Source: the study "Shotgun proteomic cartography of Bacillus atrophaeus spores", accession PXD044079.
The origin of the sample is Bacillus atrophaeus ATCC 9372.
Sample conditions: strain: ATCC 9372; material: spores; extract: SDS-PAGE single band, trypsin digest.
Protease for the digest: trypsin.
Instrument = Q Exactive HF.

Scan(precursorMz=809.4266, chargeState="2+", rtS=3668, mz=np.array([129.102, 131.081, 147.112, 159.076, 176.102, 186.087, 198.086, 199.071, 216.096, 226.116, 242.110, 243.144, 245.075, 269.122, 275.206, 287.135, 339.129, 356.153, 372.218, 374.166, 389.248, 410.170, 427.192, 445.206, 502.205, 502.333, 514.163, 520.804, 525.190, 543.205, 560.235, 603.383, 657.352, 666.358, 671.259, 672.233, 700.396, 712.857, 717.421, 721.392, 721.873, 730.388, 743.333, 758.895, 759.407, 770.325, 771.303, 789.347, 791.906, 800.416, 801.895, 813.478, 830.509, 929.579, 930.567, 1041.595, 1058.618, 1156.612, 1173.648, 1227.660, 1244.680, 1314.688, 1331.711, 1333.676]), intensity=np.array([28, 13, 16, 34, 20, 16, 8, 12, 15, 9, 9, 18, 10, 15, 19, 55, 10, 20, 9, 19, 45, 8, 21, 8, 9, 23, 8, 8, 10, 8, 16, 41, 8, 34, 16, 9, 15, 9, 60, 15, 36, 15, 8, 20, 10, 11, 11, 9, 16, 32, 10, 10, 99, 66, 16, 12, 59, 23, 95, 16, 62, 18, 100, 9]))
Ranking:
* TGQSADEVLNTLNKK (99%)
Chemical formula: C67H116N20O26
Precursor mass error: +1.0 ppm
Cleavages seen: 14 of 14
Order not fixed by the main ion series: none
What each peak is:
* 129.102 = y1-18
* 131.081 = a2
* 147.112 = y1
* 159.076 = b2
* 186.087 = GQ internal
* 198.086 = QS-18 internal
* 216.096 = QS internal
* 243.144 = NK internal
* 245.075 = DE internal
* 269.122 = b3-18
* 275.206 = y2
* 287.135 = b3
* 356.153 = b4-18
* 372.218 = y3-17
* 374.166 = b4
* 389.248 = y3
* 427.192 = b5-18
* 445.206 = b5
* 502.333 = y4
* 520.804 = y9-18^2
* 543.205 = b6-17
* 560.235 = b6
* 603.383 = y5
* 657.352 = y12-18^2
* 666.358 = y12^2
* 671.259 = b7-18
* 700.396 = y6-17
* 717.421 = y6
* 721.392 = y13-18^2
* 721.873 = y13-17^2
* 730.388 = y13^2
* 758.895 = y14^2
* 770.325 = b8-18
* 771.303 = b8-17
* 800.416 = p-18^2
* 813.478 = y7-17
* 830.509 = y7
* 929.579 = y8
* 1041.595 = y9-17
* 1058.618 = y9
* 1156.612 = y10-17
* 1173.648 = y10
* 1227.660 = y11-17
* 1244.680 = y11
* 1314.688 = y12-17
* 1331.711 = y12